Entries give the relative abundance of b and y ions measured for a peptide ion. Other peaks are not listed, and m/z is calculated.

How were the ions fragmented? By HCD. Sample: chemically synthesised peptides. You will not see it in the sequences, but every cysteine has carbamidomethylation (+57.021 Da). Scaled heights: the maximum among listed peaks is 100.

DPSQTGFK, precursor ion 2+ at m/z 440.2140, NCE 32
147.113	32	y1+
213.087	27	b2+
294.181	22	y2+
300.119	11	b3+
351.203	46	y3+
382.701	60	y7++
428.178	2	b4+
452.250	55	y4+
580.309	17	y5+
586.247	1	b6+
667.341	100	y6+
733.315	1	b7+
764.394	7	y7+

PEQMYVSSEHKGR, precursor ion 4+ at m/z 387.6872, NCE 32
175.119	6	y1+
227.103	22	b2+
232.140	19	y2+
249.151	28	y4++
313.672	6	y5++
355.161	100	b3+
357.188	26	y6++
360.235	29	y3+
400.704	99	y7++
450.238	26	y8++
486.202	28	b4+
497.294	31	y4+
531.770	3	y9++
626.337	12	y5+
649.265	6	b5+
713.369	14	y6+
800.401	23	y7+
899.469	1	y8+

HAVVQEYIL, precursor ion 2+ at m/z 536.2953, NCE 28
132.102	19	y1+
209.103	5	b2+
245.186	22	y2+
268.153	6	b5++
332.674	17	b6++
407.240	12	b4+
414.206	4	b7++
535.299	14	b5+
664.341	100	b6+
665.350	28	y5+
827.405	90	b7+
940.489	16	b8+

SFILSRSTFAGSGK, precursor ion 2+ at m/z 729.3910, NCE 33
147.113	100	y1+
204.134	82	y2+
235.108	70	b2+
291.166	40	y3+
348.188	76	y4+
348.192	76	b3+
419.225	38	y5+
612.341	27	y12++
910.474	21	y9+
997.506	42	y10+
1110.590	70	y11+
1110.594	70	b10+
1223.674	26	y12+
1254.648	31	b12+
1311.669	60	b13+

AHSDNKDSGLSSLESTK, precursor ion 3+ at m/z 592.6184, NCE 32
147.113	20	y1+
209.103	100	b2+
248.160	14	y2+
296.135	7	b3+
335.193	30	y3+
384.667	14	b7++
411.162	11	b4+
428.183	7	b8++
456.694	5	b9++
464.235	17	y4+
513.236	5	b10++
525.205	3	b5+
556.752	5	b11++
577.319	14	y5+
600.268	5	b12++
626.325	6	y12++
653.300	5	b6+
664.351	27	y6+
683.346	20	y13++
721.331	5	b14++
740.860	9	y14++
751.383	75	y7+
768.327	3	b7+
784.376	69	y15++
864.467	12	y8+
912.381	7	b9+
921.489	19	y9+
1008.521	24	y10+
1025.465	3	b10+
1123.548	18	y11+